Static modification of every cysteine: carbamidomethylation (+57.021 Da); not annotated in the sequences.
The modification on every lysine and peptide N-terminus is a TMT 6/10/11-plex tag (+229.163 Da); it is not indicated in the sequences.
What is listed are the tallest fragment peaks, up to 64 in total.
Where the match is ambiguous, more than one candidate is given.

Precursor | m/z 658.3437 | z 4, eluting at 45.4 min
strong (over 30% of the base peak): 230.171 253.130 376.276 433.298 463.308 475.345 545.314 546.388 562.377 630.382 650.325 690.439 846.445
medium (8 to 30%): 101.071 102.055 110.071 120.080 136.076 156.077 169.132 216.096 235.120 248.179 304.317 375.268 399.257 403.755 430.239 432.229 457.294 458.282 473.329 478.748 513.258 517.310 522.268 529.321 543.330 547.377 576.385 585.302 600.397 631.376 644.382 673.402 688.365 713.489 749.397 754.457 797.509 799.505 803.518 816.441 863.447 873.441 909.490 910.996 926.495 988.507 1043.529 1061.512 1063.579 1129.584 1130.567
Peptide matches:
1. AEITSQESQISTYEEELSK (0.90)
Modified residues: only the fixed ones
Chemical formula: C107[13C]8H186N24[15N]2O43
Monoisotopic mass: 2629.3376 Da
Matched intensity: 22%
Cleavages seen: 6 of 18
Source protein: Epidermal growth factor receptor pathway substrate 15 (Eps15, A0A8I5YC99)
Position in protein: 467-485
Species: Rattus norvegicus
Order not shown by the fragments: A1-I3, S5-E7, S8-E16
Assigned peaks: {"y1": 376.276, "y2": 463.308, "y3": 576.385, "b3": 543.330, "b4": 644.382, "b7": 988.507, "Q immonium": 101.071, "E immonium": 102.055, "Y immonium": 136.076, "cleaved tag": 230.171}

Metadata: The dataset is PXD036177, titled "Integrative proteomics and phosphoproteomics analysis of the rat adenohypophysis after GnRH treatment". Sampled organism(s): Rattus norvegicus. Recorded for this sample: material: adenohypophysis; multiplexed conditions: negative control and GnRH (gonadorelin) treated. Digested with trypsin. Which instrument and fragmentation? Q Exactive HF and HCD.